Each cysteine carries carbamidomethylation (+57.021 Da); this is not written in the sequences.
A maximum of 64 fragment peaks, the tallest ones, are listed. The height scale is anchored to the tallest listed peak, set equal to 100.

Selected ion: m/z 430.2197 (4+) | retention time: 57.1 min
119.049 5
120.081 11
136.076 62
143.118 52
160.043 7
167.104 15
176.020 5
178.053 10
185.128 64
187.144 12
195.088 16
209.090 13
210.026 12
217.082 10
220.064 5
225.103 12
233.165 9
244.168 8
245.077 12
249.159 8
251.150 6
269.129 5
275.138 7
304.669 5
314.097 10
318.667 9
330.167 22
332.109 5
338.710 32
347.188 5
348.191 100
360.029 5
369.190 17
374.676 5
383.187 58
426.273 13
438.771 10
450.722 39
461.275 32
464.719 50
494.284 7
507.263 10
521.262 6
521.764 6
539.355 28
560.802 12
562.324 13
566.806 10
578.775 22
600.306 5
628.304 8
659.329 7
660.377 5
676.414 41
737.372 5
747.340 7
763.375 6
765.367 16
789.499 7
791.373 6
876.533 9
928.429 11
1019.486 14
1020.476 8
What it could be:
1. HGFR(+10)QEYLDTLYR(+10): very strong, 99%
Modifications: a heavy SILAC label on R4 and a heavy SILAC label on R13; Chemical formula: C65[13C]12H112N14[15N]8O22; Monoisotopic mass: 1716.8487 Da; Error: +0.6 ppm; Intensity explained: 49%; Cleavages seen: 9 of 12; Taxon: Homo sapiens; Order taken from the database: H1-G2, F3-Q5
Annotated peaks: imm. F at 120.081, imm. Y at 136.076, y1 at 185.128, b2 at 195.088, int DT at 217.082, b5 2+ at 318.667, int LDT at 330.167, y2 at 348.191, b6-NH3 2+ at 374.676, b6 2+ at 383.187, y3 at 461.275, b7 2+ at 464.719, b8 2+ at 521.262, b8 2+ iso1 at 521.764, y4 at 562.324, b9 2+ at 578.775, a6 at 737.372, b6 at 765.367, b7 at 928.429

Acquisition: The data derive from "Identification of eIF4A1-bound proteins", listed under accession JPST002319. Sample species: Homo sapiens. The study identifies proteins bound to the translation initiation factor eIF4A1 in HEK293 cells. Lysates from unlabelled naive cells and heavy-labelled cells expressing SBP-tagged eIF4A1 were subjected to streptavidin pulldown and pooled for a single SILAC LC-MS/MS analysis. Conditions of this sample: strain: HEK293; material: cells; extract: streptavidin pulldown; silac mix: light naive cells vs heavy SBP-tagged eIF4A1-expressing cells. Enzymatic digestion was performed using trypsin. For these measurements the instrument was Q Exactive.